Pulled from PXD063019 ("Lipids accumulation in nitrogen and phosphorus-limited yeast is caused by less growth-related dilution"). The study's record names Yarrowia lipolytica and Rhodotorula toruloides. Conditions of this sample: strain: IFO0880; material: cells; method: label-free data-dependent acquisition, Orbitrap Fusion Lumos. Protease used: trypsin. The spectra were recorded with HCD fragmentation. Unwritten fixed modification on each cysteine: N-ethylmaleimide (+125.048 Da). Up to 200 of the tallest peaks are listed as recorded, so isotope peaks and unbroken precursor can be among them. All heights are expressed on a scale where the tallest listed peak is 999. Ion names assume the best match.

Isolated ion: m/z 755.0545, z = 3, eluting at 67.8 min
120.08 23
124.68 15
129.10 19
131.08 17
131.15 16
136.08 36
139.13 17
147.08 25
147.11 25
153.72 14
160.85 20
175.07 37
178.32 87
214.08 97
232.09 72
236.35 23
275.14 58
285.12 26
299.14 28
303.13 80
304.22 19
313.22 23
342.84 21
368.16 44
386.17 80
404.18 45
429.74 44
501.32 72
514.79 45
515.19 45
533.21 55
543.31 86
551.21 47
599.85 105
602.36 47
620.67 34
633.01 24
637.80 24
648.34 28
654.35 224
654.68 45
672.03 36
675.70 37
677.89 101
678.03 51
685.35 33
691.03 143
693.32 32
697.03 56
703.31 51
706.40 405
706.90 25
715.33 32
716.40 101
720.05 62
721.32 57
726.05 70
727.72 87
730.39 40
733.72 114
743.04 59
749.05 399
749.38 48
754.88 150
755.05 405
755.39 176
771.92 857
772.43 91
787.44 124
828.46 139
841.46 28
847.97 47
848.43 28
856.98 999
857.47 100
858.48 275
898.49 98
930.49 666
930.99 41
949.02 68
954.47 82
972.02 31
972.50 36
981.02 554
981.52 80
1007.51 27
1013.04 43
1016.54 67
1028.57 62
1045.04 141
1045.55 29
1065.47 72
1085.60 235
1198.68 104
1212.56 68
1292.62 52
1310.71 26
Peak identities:
- y1-H2O, 129.10
- a2, 147.08
- y1, 147.11
- b2, 175.07
- b3-H2O, 214.08
- b3, 232.09
- a4, 275.14
- b4-H2O, 285.12
- b4, 303.13
- b5-H2O, 386.17
- b5, 404.18
- y8^2+, 429.74
- y4, 501.32
- y10^2+, 514.79
- b6-H2O, 533.21
- y11^2+, 543.31
- b6, 551.21
- y12^2+, 599.85
- y5, 602.36
- y14^2+, 677.89
- y21^3+, 678.03
- a8, 693.32
- y22^3+, 697.03
- b8-H2O, 703.31
- y15^2+, 706.40
- y6, 716.40
- b8, 721.32
- y23^3+, 726.05
- precursor-CH4SO^3+, 733.72
- precursor-H2O^3+, 749.05
- precursor-NH3^3+, 749.38
- precursor^3+, 755.05
- precursor^3+ isotope, 755.39
- y16^2+, 771.92
- y16^2+ isotope, 772.43
- y7, 787.44
- y17^2+, 828.46
- y8-NH3, 841.46
- y18-H2O^2+, 847.97
- y18^2+, 856.98
- y18^2+ isotope, 857.47
- y8, 858.48
- y19-CH4SO^2+, 898.49
- y19^2+, 930.49
- y19^2+ isotope, 930.99
- y20-CH4SO^2+, 949.02
- y20-H2O^2+, 972.02
- y20-NH3^2+, 972.50
- y20^2+, 981.02
- y20^2+ isotope, 981.52
- y22-CH4SO^2+, 1013.04
- y21^2+, 1016.54
- y10, 1028.57
- y22^2+, 1045.04
- y22^2+ isotope, 1045.55
- b12, 1065.47
- y11, 1085.60
- y12, 1198.68
Peptide call: SSGATM(+15.99)GIMGGVLGGIAANTPTRK [very strong]
Formula: C93H163N29O32S2 | Monoisotopic mass: 2262.1460 Da | Explained intensity: 82% | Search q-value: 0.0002 | Measured neutral mass: 2262.142 Da